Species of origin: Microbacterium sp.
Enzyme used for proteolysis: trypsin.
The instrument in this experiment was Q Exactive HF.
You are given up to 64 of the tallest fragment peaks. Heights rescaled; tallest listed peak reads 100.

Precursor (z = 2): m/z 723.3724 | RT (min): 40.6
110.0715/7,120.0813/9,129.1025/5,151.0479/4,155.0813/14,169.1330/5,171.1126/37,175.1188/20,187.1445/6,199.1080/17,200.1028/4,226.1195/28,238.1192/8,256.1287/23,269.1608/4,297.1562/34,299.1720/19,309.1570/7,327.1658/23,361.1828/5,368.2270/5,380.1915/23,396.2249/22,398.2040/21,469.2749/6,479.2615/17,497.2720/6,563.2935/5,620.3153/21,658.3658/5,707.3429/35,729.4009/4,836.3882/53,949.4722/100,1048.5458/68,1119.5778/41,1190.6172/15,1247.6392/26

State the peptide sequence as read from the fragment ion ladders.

The precursor appears at m/z 723.3724 with charge 2+; its neutral mass is 1444.730 Da.

With water plus a proton (19.018) as the starting point, the y ladder from the C-terminus reads:
y1 175.1188: +156.1010 = R
y? 563.2935: +388.1747 = unidentified residues
y? 620.3153: +57.0218 = G
y? 707.3429: +87.0276 = S
y? 836.3882: +129.0453 = E
y? 949.4722: +113.0840 = L/I
y? 1048.5458: +99.0736 = V
y? 1119.5778: +71.0320 = A
y? 1190.6172: +71.0394 = A
y? 1247.6392: +57.0220 = G
Last y ion to MH+: 198.10 = a mass that would fit P + T

b series, read from the N-terminus, starting from a proton (1.007):
b2 199.1080: +198.1007 = a mass that would fit P + T
b3 256.1287: +57.0207 = G
b4 327.1658: +71.0371 = A
b5 398.2040: +71.0382 = A
b6 497.2720: +99.0680 = V

These steps get as far as <gap 198.1007>GAAVLESG<gap 388.1747>R, leaving the gaps open. L = Leu or Ile.

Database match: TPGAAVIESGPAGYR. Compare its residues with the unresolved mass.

198.1007 = TP (calculated 198.100)
388.1747 = PAGY (calculated 388.175)
The peptide's calculated mass is 1444.731 Da.

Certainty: very strong, 99%
Assigned peaks:
y(1) +R	175.1188
y(5)	563.2935
y(6) +G	620.3153
y(7) +S	707.3429
y(8) +E	836.3882
y(9) +I	949.4722
y(10) +V	1048.5458
y(11) +A	1119.5778
y(12) +A	1190.6172
y(13) +G	1247.6392
b(2) +TP	199.1080
b(3) +G	256.1287
b(4) +A	327.1658
b(5) +A	398.2040
b(6) +V	497.2720
b(3)-H2O	238.1192
b(4)-H2O	309.1570
b(5)-H2O	380.1915
b(6)-H2O	479.2615
a(2)	171.1126
a(4)	299.1720
a(6)	469.2749
int PG	155.0813
int GAA	200.1028
int PGA	226.1195
int PGAA	297.1562
int PGAAV	396.2249